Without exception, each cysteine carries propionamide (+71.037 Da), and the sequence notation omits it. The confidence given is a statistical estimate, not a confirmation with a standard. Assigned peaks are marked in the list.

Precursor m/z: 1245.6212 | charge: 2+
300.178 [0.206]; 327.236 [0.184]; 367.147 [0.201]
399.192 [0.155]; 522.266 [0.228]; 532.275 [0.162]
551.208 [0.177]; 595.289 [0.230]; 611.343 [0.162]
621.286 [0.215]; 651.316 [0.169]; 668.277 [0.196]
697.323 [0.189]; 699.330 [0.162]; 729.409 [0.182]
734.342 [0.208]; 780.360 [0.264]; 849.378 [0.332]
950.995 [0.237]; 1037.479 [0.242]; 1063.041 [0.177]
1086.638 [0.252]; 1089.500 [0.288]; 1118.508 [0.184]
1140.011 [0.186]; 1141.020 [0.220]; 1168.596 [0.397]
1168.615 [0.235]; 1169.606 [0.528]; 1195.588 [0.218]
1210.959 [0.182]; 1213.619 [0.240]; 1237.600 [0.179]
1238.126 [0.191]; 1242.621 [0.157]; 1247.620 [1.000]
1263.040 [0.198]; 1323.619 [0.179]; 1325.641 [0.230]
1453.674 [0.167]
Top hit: none found
Observed mass: 2489.228 Da

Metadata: Sample organism: Homo sapiens. Sample details: material: cerebral cortex; clinical group: chronic traumatic encephalopathy; extract: sarkosyl-insoluble fraction. The protease here was trypsin. The mass spectrometer was timsTOF Pro.